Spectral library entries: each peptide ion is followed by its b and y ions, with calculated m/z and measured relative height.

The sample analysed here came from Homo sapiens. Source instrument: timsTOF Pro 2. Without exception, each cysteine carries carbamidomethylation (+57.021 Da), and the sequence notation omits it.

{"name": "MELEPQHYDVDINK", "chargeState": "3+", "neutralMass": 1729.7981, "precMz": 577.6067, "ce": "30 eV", "productMz": [261.090,374.240,614.801,502.246,703.362,866.425,588.335,1003.484,800.386,735.865,1228.596], "rel": [100,94,74,68,61,56,48,42,42,41,39], "label": ["b2","y3","y10++","y8++","y6","y7","y5","y8","y13++","y12++","y10"]}

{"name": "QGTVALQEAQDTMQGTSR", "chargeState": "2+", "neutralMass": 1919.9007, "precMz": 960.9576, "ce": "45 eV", "productMz": [1023.452,287.135,1094.490,698.383,1223.532,1351.591,895.394,1026.521,420.220,780.367,570.325,1464.675,679.319], "rel": [100,68,65,60,49,46,44,44,35,33,29,27,21], "label": ["y9","b3","y10","b7","y11","y12","y8","b10","y4","y7","b6","y13","y6"]}

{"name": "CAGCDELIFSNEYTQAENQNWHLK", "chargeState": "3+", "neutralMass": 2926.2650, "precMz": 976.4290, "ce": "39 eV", "productMz": [887.911,919.365,289.096,684.836,1061.503,1139.559,931.427,1348.606,1068.522,806.281,697.378,1267.618,939.480,693.197,1368.666], "rel": [100,83,76,71,61,57,53,52,49,46,44,40,31,20,14], "label": ["y14++","b8","b3","y11++","y17++","y9","y15++","y22++","y8","b7","y5","y10","y7","b6","y11"]}

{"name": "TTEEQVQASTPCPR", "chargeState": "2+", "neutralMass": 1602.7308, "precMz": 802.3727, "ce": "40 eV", "productMz": [916.431,816.373,1015.499,529.255,717.335,630.303,688.315,974.443,589.246,1143.557,887.411,332.145,461.188,1272.600,788.372], "rel": [100,88,74,67,58,55,54,46,40,39,35,34,34,28,13], "label": ["y8","b7","y9","y4","y6","y5","b6","b9","b5","y10","b8","b3","b4","y11","y7"]}

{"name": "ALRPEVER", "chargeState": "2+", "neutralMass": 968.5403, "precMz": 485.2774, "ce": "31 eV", "productMz": [629.325,403.230,532.273,341.230,795.436,567.325,666.393], "rel": [100,68,49,39,37,24,18], "label": ["y5","y3","y4","b3","b7","b5","b6"]}

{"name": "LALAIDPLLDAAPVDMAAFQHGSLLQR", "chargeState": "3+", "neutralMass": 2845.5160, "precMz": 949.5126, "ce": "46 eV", "productMz": [405.733,1183.102,673.399,298.213,906.465,870.946,1177.683,1156.622,369.250,786.901,1077.062,1085.585,810.458,835.428,1020.520], "rel": [100,94,80,79,77,70,66,60,52,52,52,36,35,33,17], "label": ["y7++","y22++","y6","b3","y17++","y16++","b12","y10","b4","y14++","y20++","y9","y7","y15++","y19++"]}